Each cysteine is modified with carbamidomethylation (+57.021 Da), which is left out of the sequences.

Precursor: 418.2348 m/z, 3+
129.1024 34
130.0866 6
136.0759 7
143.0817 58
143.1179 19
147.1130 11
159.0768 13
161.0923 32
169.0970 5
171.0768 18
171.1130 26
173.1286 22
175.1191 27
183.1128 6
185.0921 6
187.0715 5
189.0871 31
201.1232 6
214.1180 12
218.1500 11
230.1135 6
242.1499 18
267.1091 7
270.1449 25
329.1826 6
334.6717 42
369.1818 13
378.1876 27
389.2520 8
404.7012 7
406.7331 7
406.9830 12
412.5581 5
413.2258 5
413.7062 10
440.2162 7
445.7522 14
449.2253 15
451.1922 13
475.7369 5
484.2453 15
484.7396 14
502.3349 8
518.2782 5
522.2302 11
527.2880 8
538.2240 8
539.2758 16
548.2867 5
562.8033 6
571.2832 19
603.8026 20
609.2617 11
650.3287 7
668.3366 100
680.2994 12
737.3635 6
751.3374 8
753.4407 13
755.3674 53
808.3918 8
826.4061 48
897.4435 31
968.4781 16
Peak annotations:
ion	m/z
y(1) +R	175.1191
y(3) +TI	389.2520
y(4) +L	502.3349
y(7) +GGH	753.4407
y(8)++ +H	445.7522
y(9)++ +Y	527.2880
y(10)++ +A	562.8033
y(9)-H2O++	518.2782
b(2)-NH3	183.1128
b(5)-H2O	539.2758
b(5)-H2O++	270.1449
precursor-NH3+++	412.5581
immonium Y	136.0759
Proposed peptide: KAYHGGHLTIR
Confidence in the match: fairly high, 90%
PTMs: none; Molecular formula: C56H89N19O14; Monoisotopic mass: 1251.6836 Da; Share of listed intensity explained: 14%; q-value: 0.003; Protein: Small ribosomal subunit protein bS16m (Mrps16, Q9CPX7); Residues: 10-20; Neutral mass: 1251.683 Da; Specificity: one end was not made by the enzyme; Stretches of unproven order: G5-H7, T9-I10

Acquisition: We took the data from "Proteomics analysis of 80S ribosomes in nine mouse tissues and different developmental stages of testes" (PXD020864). Material from Mus musculus was analysed. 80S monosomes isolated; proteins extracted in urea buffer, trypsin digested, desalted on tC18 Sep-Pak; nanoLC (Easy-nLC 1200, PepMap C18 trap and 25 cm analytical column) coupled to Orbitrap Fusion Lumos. Sample details: material: kidney; time: adult; extract: 80S ribosome (monosome) proteins. Proteins were cut into peptides with trypsin. Spectra were acquired by HCD fragmentation; the instrument was Orbitrap Fusion Lumos.